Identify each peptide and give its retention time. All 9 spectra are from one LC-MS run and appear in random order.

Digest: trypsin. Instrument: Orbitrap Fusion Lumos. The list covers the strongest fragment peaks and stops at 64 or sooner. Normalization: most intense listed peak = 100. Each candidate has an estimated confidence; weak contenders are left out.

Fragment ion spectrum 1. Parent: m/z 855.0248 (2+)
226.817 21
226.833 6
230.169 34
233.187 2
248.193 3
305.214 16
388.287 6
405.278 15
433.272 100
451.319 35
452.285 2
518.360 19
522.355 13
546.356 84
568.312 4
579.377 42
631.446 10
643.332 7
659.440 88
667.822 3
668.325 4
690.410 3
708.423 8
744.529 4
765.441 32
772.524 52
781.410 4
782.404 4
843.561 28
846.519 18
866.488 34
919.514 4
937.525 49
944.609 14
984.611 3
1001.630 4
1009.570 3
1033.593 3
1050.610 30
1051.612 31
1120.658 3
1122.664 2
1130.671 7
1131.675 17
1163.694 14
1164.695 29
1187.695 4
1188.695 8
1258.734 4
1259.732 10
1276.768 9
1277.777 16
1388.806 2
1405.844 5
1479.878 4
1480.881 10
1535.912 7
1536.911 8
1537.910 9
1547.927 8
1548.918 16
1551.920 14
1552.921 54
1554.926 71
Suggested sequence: [TMTpro]-QIIIATGEGAK[TMTpro], probability 99%
Peak annotations: 305.21 intact tag, 405.28 a1, 433.27 b1, 451.32 y1, 518.36 a2, 522.36 y2, 546.36 b2, 579.38 y3, 631.45 a3, 659.44 b3, 690.41 y4-H2O, 708.42 y4, 744.53 a4, 765.44 y5, 772.52 b4, 843.56 b5, 846.52 precursor-NH3^2+, 866.49 y6, 919.51 y7-H2O, 937.53 y7, 944.61 b6, 984.61 b7-NH3, 1001.63 b7, 1050.61 y8, 1051.61 y8 iso1, 1130.67 b8, 1163.69 y9, 1187.70 b9, 1258.73 b10, 1276.77 y10
Eluted at 62.6 min

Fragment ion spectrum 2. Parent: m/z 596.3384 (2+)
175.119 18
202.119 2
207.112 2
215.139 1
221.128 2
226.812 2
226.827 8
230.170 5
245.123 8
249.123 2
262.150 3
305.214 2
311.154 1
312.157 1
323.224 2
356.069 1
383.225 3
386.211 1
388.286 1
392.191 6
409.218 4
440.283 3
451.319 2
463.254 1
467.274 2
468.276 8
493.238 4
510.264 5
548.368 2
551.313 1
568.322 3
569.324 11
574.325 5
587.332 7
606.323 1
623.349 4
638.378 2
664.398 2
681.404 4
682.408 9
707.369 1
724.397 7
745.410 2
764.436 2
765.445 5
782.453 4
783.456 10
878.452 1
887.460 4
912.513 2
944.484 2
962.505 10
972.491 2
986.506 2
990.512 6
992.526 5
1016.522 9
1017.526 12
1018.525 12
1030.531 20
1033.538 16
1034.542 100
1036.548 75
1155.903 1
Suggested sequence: [TMTpro]-YTITFSR, probability 99%
Peak annotations: 175.12 y1, 245.12 y2-NH3, 262.15 y2, 305.21 intact tag, 392.19 y3-NH3, 409.22 y3, 440.28 a1, 463.25 internal TITF, 468.28 b1, 493.24 y4-NH3, 510.26 y4, 551.31 b2-H2O, 569.32 b2, 587.33 precursor-H2O^2+, 606.32 y5-NH3, 623.35 y5, 664.40 b3-H2O, 682.41 b3, 707.37 y6-NH3, 724.40 y6, 765.45 b4-H2O, 783.46 b4, 912.51 b5-H2O
Eluted at 60.7 min

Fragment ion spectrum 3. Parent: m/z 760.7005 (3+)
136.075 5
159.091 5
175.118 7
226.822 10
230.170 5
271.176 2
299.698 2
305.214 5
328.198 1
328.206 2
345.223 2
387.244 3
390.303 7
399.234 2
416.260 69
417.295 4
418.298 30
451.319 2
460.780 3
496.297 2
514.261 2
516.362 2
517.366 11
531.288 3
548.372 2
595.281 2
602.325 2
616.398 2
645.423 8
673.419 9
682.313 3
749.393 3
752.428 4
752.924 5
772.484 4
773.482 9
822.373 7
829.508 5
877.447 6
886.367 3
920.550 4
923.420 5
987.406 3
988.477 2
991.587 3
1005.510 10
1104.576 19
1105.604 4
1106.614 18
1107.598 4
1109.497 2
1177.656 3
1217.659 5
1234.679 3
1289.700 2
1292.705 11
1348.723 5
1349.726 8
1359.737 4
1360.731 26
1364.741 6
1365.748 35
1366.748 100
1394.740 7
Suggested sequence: [TMTpro]-LPTGVGYDWTGM[Oxidation]SYQER, probability 99%
Peak annotations: 136.08 immonium Y, 159.09 immonium W, 175.12 y1, 305.21 intact tag, 390.30 a1, 418.30 b1, 595.28 y4, 616.40 b3, 673.42 b4, 682.31 y5, 772.48 b5, 822.37 y7-CH4SO, 829.51 b6, 886.37 y7, 923.42 y8-CH4SO, 1107.60 b8, 1109.50 y9-CH4SO
Likely co-fragmented peptide: [TMTpro]-LVQQFADAGIR/2 at m/z 761.44, with 345.22 y3, 416.26 y4, 517.37 b2, 531.29 y5, 602.33 y6, 645.42 b3, 749.39 y7, 773.48 b4, 877.45 y8, 920.55 b5, 991.59 b6, 1005.51 y9, 1104.58 y10, 1106.61 b7, 1177.66 b8, 1234.68 b9
Eluted at 73.4 min

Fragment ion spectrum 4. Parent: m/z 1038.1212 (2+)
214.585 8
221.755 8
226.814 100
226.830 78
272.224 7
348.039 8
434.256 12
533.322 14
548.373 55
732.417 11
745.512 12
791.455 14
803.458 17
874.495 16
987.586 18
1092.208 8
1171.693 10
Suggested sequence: [TMTpro]-EVAQAAIALIDQPK[TMTpro], probability 99%
Peak annotations: 434.26 b1, 533.32 b2, 548.37 y2, 732.42 b4, 791.46 y4, 803.46 b5, 874.50 b6, 987.59 b7, 1171.69 b9
Eluted at 85.2 min

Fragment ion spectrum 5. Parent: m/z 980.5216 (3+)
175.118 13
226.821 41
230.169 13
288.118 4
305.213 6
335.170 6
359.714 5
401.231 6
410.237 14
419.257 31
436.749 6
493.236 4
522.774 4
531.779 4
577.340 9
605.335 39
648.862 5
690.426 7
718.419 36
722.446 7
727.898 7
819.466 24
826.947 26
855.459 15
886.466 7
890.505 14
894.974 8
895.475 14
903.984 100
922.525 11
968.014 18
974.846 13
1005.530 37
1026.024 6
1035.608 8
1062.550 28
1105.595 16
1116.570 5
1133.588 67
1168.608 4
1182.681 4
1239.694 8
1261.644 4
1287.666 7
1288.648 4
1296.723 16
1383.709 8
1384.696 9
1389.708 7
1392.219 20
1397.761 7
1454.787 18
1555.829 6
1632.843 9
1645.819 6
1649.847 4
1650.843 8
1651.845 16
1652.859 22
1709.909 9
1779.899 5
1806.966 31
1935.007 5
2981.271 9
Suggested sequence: [TMTpro]-NWLTADGAPGPTGTGGFIAEK[TMTpro]DR, probability 99%
Peak annotations: 175.12 y1, 288.12 internal TAD, 305.21 intact tag, 419.26 b1, 577.34 a2, 605.34 b2, 648.86 y9^2+, 690.43 a3, 718.42 b3, 722.45 y3, 727.90 y11^2+, 819.47 b4, 826.95 y13^2+, 855.46 y14^2+, 890.51 b5, 894.97 y15-H2O^2+, 895.48 y15-NH3^2+, 903.98 y15^2+, 922.53 y5, 968.01 y17^2+, 974.85 precursor-NH3^3+, 1005.53 b6, 1035.61 y6, 1062.55 b7, 1105.60 a8, 1116.57 b8-NH3, 1133.59 b8, 1182.68 y7, 1239.69 y8, 1287.67 b10, 1296.72 y9, 1397.76 y10, 1454.79 y11, 1555.83 y12, 1709.91 y14, 1806.97 y15, 1935.01 y17
Eluted at 73.8 min

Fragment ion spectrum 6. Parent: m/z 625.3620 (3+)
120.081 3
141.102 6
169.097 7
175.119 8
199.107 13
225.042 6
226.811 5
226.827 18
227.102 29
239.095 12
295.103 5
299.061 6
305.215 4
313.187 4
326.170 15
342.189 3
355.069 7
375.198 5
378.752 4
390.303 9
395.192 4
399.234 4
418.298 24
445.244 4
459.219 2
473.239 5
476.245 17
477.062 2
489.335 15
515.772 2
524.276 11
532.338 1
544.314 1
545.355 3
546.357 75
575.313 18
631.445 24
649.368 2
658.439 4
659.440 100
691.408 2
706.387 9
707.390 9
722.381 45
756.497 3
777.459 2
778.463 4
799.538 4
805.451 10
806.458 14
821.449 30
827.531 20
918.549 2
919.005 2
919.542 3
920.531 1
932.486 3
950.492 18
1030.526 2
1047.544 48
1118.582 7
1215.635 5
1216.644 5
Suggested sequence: [TMTpro]-IAGLPAPEVFVTAER, probability 99%
Peak annotations: 120.08 immonium F, 141.10 internal PA-CO, 169.10 internal PA, 175.12 y1, 199.11 internal PE-CO, 227.10 internal PE, 305.22 intact tag, 326.17 internal PEV, 375.20 y3, 390.30 a1, 395.19 internal PAPE, 418.30 b1, 459.22 y4-NH3, 473.24 internal PEVF, 476.25 y4, 489.34 b2, 524.28 y9^2+, 546.36 b3, 575.31 y5, 631.45 a4, 659.44 b4, 722.38 y6, 756.50 b5, 799.54 a6, 821.45 y7, 827.53 b6, 932.49 y8-H2O, 950.49 y8, 1030.53 y9-NH3, 1047.54 y9, 1118.58 y10, 1215.64 y11, 1216.64 y11 iso1
Eluted at 84.8 min

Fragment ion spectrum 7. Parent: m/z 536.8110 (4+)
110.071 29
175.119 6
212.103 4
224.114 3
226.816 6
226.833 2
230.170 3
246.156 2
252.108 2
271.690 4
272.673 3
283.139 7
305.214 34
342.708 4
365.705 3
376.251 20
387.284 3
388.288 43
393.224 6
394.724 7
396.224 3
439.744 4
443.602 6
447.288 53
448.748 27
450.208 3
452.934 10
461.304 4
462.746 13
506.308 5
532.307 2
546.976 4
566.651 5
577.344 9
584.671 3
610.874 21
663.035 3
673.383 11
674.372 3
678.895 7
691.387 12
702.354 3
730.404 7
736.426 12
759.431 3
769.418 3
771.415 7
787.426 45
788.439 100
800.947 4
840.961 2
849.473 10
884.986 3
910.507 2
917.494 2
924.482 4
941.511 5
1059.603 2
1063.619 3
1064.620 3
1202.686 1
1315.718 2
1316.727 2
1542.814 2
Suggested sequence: [TMTpro]-AAPEGGHK[TMTpro]PNALFAR, probability 99%
Peak annotations: 110.07 immonium H, 175.12 y1, 212.10 internal PN, 246.16 y2, 252.11 internal GGH, 283.14 internal PNA, 305.21 intact tag, 376.25 b1, 393.22 y3, 394.72 y7^2+, 396.22 internal PNAL, 447.29 b2, 452.93 b8^3+, 462.75 b7^2+, 506.31 y4, 532.31 precursor-H2O^4+, 546.98 b11^3+, 566.65 y13^3+, 577.34 y5, 584.67 b12^3+, 610.87 y8^2+, 673.38 b4, 678.90 b8^2+, 691.39 y6, 730.40 b5, 736.43 y11^2+, 759.43 a6, 769.42 b6-H2O, 771.42 y7-NH3, 787.43 b6, 788.44 y7, 800.95 y12^2+, 840.96 y13-NH3^2+, 849.47 y13^2+, 884.99 y14^2+, 910.51 internal PEGGHK[TMTpro], 924.48 b7
Eluted at 48.8 min

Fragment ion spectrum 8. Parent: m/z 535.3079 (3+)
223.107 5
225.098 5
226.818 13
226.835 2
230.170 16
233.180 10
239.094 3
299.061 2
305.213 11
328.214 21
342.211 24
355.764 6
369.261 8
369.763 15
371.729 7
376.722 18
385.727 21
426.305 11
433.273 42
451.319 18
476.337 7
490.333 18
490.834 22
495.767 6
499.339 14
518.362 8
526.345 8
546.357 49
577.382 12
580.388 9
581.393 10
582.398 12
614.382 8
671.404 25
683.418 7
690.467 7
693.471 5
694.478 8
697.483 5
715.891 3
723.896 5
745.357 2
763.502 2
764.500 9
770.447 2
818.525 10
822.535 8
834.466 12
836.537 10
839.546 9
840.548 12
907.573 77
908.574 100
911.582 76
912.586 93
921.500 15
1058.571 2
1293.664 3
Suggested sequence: [TMTpro]-QLHSYGYK[TMTpro], probability 99%
Peak annotations: 305.21 intact tag, 342.21 b3^2+, 376.72 b4-H2O^2+, 385.73 b4^2+, 433.27 b1, 451.32 y1, 495.77 b6^2+, 518.36 a2, 546.36 b2, 614.38 y2, 671.40 y3, 683.42 b3, 770.45 b4, 834.47 y4, 921.50 y5
Eluted at 45.0 min

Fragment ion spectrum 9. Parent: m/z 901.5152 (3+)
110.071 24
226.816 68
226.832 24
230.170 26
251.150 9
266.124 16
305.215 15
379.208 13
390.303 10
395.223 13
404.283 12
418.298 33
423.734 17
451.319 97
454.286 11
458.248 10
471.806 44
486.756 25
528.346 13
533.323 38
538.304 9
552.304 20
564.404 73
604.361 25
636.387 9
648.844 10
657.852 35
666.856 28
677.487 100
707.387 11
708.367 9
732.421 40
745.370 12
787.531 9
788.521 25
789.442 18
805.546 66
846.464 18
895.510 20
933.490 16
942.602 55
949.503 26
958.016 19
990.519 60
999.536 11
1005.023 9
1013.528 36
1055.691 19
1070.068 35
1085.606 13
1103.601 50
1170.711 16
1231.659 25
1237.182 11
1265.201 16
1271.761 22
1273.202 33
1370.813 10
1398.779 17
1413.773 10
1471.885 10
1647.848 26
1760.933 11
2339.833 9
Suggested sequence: [TMTpro]-IDAQGGSGIQTVTDLHQLLK[TMTpro], probability 99%
Peak annotations: 110.07 immonium H, 251.15 internal LH, 266.12 internal HQ, 305.22 intact tag, 379.21 internal LHQ, 390.30 a1, 418.30 b1, 451.32 y1, 471.81 y5^2+, 528.35 y6^2+, 533.32 b2, 564.40 y2, 604.36 b3, 636.39 y8^2+, 677.49 y3, 732.42 b4, 787.53 y4-H2O, 788.52 y4-NH3, 789.44 b5, 805.55 y4, 846.46 b6, 895.51 precursor-H2O^3+, 933.49 b7, 942.60 y5, 949.50 b16^2+, 990.52 b8, 1005.02 b17-NH3^2+, 1013.53 b17^2+, 1055.69 y6, 1070.07 b18^2+, 1085.61 y18^2+, 1103.60 b9, 1170.71 y7, 1231.66 b10, 1271.76 y8, 1413.77 b12-H2O, 1471.89 y10, 1647.85 b14, 1760.93 b15
Eluted at 81.3 min